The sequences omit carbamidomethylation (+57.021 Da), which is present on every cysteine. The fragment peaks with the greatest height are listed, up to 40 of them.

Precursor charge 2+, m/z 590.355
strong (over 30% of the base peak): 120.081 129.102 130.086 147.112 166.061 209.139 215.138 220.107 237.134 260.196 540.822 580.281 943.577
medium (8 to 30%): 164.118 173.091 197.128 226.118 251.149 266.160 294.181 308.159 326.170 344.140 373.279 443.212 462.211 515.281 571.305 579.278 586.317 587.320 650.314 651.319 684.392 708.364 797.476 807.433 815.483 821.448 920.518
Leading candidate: VHKDDLVLLK, probability 99%
Mods: none; Explained intensity: 50%; Cleavages seen: 7 of 9; Source protein: Syntaxin-17 (Stx17, Q9D0I4); Precursor neutral mass: 1178.695 Da
Explained peaks:
* 147.112 = y1
* 260.196 = y2
* 373.279 = y3
* 815.483 = y7
* 943.577 = y8
* 540.822 = y9++
* 237.134 = b2
* 708.364 = b6
* 807.433 = b7
* 920.518 = b8
* 129.102 = y1-H2O
* 130.086 = y1-NH3
* 797.476 = y7-H2O
* 209.139 = a2
* 266.160 = HK internal
* 443.212 = DDLV internal

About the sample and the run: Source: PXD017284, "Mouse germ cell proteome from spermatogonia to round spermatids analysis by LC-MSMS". Sample from Mus musculus. Experimental condition: material: male germ cells; fraction: fraction 3. Digestion enzyme: trypsin. For these measurements the instrument was Q Exactive HF and fragmentation was done by HCD.